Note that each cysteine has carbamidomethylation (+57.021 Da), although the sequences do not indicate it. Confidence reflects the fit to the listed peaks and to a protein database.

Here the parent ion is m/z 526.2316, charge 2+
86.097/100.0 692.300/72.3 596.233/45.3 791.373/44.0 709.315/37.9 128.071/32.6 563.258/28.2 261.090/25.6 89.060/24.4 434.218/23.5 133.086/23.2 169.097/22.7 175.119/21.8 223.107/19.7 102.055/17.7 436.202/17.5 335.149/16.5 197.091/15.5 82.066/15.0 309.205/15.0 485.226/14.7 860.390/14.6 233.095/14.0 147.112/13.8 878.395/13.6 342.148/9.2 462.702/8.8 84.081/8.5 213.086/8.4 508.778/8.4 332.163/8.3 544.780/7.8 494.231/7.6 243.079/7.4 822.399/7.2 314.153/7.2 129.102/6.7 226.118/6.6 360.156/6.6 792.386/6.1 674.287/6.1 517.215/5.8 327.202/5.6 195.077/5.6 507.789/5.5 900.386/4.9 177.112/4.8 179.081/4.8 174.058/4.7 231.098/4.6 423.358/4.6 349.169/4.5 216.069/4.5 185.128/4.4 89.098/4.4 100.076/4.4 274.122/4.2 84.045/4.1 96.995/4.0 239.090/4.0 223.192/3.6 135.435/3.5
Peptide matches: {"[Delta:H(2)C(2)]-M[Oxidation]SVEEVCR": 0.90}
PTMs: an acetaldehyde adduct on the N-terminus and oxidation on M1
Calculated monoisotopic mass: 1050.4474 Da
Error: +1.2 ppm
Matched intensity: 40%
Backbone bonds with an ion: 7 of 7
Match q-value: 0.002
Protein: Sodium/potassium-transporting ATPase subunit alpha-3 (Atp1a3, Q6PIC6)
Species: Mus musculus
Residues whose order the peaks leave open: none
Assigned peaks:
86.097/100.0 [?] 692.300/72.3 [y5] 596.233/45.3 [?] 791.373/44.0 [y6] 709.315/37.9 [?] 128.071/32.6 [?] 563.258/28.2 [y4] 261.090/25.6 [b2] 89.060/24.4 [?] 434.218/23.5 [y3] 133.086/23.2 [?] 169.097/22.7 [?] 175.119/21.8 [y1] 223.107/19.7 [?] 102.055/17.7 [imm. E] 436.202/17.5 [?] 335.149/16.5 [y2] 197.091/15.5 [b2-CH4SO] 82.066/15.0 [?] 309.205/15.0 [?] 485.226/14.7 [?] 860.390/14.6 [y7-H2O] 233.095/14.0 [a2] 147.112/13.8 [?] 878.395/13.6 [y7] 342.148/9.2 [b3-H2O] 462.702/8.8 [?] 84.081/8.5 [?] 213.086/8.4 [?] 508.778/8.4 [?] 332.163/8.3 [a3] 544.780/7.8 [?] 494.231/7.6 [p-CH4SO(2+)] 243.079/7.4 [b2-H2O] 822.399/7.2 [?] 314.153/7.2 [?] 129.102/6.7 [?] 226.118/6.6 [?] 360.156/6.6 [b3] 792.386/6.1 [?] 674.287/6.1 [y5-H2O] 517.215/5.8 [?] 327.202/5.6 [?] 195.077/5.6 [?] 507.789/5.5 [?] 900.386/4.9 [?] 177.112/4.8 [?] 179.081/4.8 [?] 174.058/4.7 [b1] 231.098/4.6 [?] 423.358/4.6 [?] 349.169/4.5 [?] 216.069/4.5 [?] 185.128/4.4 [?] 89.098/4.4 [?] 100.076/4.4 [?] 274.122/4.2 [?] 84.045/4.1 [imm. E-H2O] 96.995/4.0 [?] 239.090/4.0 [?] 223.192/3.6 [?] 135.435/3.5 [?]

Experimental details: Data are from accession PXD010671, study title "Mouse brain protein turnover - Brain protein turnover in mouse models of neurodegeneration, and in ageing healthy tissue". Biological source: Mus musculus. Sample details: medium: heavy lysine (13C6-lysine) diet. Digested with trypsin. Precursors were fragmented using HCD; instrument: Q Exactive.